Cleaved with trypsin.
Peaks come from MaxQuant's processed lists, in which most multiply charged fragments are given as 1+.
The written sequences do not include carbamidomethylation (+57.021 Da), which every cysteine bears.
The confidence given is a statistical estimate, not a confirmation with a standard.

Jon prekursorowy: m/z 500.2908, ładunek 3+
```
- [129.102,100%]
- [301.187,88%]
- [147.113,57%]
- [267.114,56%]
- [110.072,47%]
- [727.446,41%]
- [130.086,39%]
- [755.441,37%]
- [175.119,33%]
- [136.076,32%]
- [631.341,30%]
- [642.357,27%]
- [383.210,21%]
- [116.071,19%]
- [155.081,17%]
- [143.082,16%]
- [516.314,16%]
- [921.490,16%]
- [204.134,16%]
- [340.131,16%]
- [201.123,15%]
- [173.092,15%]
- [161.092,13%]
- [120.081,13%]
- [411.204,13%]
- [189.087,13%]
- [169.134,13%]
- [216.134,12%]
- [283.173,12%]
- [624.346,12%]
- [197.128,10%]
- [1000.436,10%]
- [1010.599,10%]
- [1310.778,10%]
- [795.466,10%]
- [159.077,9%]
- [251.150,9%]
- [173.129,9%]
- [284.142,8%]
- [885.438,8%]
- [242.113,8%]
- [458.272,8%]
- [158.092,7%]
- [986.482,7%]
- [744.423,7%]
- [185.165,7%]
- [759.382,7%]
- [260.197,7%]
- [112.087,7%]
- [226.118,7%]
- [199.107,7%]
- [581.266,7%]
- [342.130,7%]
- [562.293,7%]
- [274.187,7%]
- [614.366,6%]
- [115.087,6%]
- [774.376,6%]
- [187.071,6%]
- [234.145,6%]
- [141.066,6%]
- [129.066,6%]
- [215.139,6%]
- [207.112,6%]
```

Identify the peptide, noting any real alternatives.
STIRPSLLDSKPGK - 0.99

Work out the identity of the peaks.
[(112.087, "imm. R-NH3"), (129.102, "y1-H2O"), (130.086, "y1-NH3"), (147.113, "y1"), (161.092, "a2"), (189.087, "b2"), (204.134, "y2"), (301.187, "y3"), (458.272, "b4"), (516.314, "y5"), (614.366, "a6"), (624.346, "b6-H2O"), (631.341, "y6"), (642.357, "b6"), (727.446, "a7"), (744.423, "y7"), (755.441, "b7"), (1310.778, "y12")]

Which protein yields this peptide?
Protein cueball (LOC118272429, A0A9R0EMF4, Spodoptera frugiperda), residues 575 to 588; number of other genes with the same peptide: 2.

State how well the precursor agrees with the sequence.
The theoretical value, m/z 500.2911, yields a relative error of -0.6 ppm.

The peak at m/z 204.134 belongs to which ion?
The ion at m/z 204.134 is y2, corresponding to the last 2 residues (GK), charge 1+.

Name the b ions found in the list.
b2, b4, b6 and b7.